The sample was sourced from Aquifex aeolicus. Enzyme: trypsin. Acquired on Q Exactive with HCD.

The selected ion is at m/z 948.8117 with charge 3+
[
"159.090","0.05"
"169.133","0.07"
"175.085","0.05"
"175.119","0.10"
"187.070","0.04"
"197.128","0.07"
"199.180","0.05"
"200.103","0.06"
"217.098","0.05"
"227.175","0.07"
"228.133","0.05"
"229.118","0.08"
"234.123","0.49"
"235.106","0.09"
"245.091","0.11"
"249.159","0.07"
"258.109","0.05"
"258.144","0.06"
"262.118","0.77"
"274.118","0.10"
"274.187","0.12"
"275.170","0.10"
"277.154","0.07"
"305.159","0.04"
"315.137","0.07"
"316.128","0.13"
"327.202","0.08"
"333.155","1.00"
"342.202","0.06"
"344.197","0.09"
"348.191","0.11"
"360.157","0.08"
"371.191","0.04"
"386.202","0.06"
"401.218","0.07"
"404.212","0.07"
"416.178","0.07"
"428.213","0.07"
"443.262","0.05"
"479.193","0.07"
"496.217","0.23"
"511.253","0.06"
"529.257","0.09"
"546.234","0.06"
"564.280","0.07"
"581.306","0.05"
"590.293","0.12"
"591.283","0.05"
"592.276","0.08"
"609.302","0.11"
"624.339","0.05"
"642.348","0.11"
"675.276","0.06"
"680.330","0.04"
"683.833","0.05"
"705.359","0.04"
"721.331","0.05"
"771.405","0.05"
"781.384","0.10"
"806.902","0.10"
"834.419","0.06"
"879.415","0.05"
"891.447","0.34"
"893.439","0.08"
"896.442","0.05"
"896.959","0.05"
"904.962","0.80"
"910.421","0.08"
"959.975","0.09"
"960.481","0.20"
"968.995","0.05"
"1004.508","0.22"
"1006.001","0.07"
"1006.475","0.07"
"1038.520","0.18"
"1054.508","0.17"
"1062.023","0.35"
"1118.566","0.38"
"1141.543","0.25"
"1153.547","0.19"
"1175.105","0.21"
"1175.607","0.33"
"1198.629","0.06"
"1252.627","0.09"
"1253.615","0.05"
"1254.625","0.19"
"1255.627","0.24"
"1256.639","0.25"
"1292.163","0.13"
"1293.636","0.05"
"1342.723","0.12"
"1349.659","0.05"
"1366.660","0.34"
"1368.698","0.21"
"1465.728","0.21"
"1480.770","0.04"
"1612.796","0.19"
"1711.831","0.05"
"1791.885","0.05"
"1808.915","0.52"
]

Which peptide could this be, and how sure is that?
NFAYLLDAQPVFVNVDKETNYEVR
Conf.: 0.99

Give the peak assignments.
PV-CO internal	169.133
y1	175.119
DA internal	187.070
PV internal	197.128
LL-CO internal	199.180
AQ internal	200.103
LL internal	227.175
LD internal	229.118
a2	234.123
AY internal	235.106
b2-NH3	245.091
YL-CO internal	249.159
KE internal	258.144
b2	262.118
y2	274.187
YL internal	277.154
a3	305.159
b3-NH3	316.128
b3	333.155
LLD internal	342.202
PVF internal	344.197
AYL internal	348.191
y3-NH3	386.202
LDAQ internal	428.213
PVFV internal	443.262
b4-NH3	479.193
b4	496.217
y8-NH3^2	511.253
a5	581.306
b5-NH3	592.276
b5	609.302
y5	680.330
y11^2	683.833
b6-NH3	705.359
y6	781.384
y13^2	806.902
y15-NH3^2	896.442
y15^2	904.962
y7	910.421
y16-NH3^2	960.481
y16^2	968.995
y17^2	1004.508
y8	1038.520
y18^2	1062.023
y19^2	1118.566
y9	1153.547
y20^2	1175.105
y20^2+i	1175.607
y21^2	1256.639
y22^2	1292.163
y11	1366.660
y12	1465.728
y13	1612.796
y15-NH3	1791.885
y15	1808.915

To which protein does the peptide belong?
Aminotransferase (AspC family) (aspC3, O66737), residues 122 to 145.